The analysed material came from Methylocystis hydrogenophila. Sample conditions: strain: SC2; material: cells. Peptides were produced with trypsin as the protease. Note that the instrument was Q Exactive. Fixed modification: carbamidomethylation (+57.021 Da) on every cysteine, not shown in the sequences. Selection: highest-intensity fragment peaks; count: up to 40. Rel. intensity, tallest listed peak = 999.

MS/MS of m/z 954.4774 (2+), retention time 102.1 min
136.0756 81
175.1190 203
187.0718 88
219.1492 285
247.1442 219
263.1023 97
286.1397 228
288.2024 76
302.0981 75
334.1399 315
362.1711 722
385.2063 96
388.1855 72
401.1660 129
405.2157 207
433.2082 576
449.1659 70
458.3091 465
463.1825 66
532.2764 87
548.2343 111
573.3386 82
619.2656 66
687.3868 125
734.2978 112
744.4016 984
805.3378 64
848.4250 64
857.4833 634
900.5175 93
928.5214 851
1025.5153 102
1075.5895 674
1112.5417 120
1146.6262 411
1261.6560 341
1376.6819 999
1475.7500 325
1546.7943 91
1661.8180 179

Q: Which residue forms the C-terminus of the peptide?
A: Arginine, symbol R.

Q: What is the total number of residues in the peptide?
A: A total of 18 residues.

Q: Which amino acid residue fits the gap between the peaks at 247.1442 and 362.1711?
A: Measured gap 115.0269 versus residue mass 115.0269: a match to aspartate (D).

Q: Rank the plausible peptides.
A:
#1 VFDAVDDAFALGNDGLIR (prob. 99%)

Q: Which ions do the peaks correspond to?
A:
* 175.1190 = y1
* 288.2024 = y2
* 458.3091 = y4
* 573.3386 = y5
* 744.4016 = y7
* 857.4833 = y8
* 928.5214 = y9
* 1075.5895 = y10
* 1146.6262 = y11
* 1261.6560 = y12
* 1376.6819 = y13
* 1475.7500 = y14
* 1546.7943 = y15
* 1661.8180 = y16
* 247.1442 = b2
* 362.1711 = b3
* 433.2082 = b4
* 532.2764 = b5
* 219.1492 = a2
* 405.2157 = a4
* 187.0718 = int. DA
* 263.1023 = int. FD
* 286.1397 = int. DAV
* 302.0981 = int. DDA
* 334.1399 = int. FDA
* 401.1660 = int. DAVD
* 449.1659 = int. DDAF

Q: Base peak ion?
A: The signal at m/z 1376.6819 is annotated y13: the last 13 residues (DDAFALGNDGLIR), charge 1+.